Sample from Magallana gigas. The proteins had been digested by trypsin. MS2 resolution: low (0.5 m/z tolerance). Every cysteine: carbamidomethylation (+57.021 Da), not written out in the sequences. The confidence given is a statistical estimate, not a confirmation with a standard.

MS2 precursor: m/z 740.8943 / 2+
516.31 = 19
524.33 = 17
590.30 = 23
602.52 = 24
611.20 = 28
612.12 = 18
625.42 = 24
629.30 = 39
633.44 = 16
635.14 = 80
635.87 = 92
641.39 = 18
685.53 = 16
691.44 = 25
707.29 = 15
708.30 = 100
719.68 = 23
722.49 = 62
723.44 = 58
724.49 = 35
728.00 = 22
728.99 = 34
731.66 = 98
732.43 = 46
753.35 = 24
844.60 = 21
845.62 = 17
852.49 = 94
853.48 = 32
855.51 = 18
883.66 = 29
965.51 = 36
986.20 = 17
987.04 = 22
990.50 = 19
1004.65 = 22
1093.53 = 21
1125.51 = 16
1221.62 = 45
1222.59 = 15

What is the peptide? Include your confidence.
* VCQQILNTYLTK	high

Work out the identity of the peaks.
516.31 -> b4 | 524.33 -> y4 | 602.52 -> y10-H2O(2+) | 611.20 -> b5-H2O or y10(2+) | 625.42 -> y5 | 629.30 -> b5 | 691.44 -> y11(2+) | 731.66 -> prec-H2O(2+) | 852.49 -> y7 | 853.48 -> y7 isotope | 965.51 -> y8 | 1093.53 -> y9 | 1221.62 -> y10 | 1222.59 -> y10 isotope

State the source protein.
Dynein heavy chain 10, axonemal (CGI_10024887, K1R5R4), residues 4300 to 4311 (not unique: other genes encoding it, 1).

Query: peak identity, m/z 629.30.
For m/z 629.30, the assignment is b5: the first 5 residues (VCQQI), charge 1+.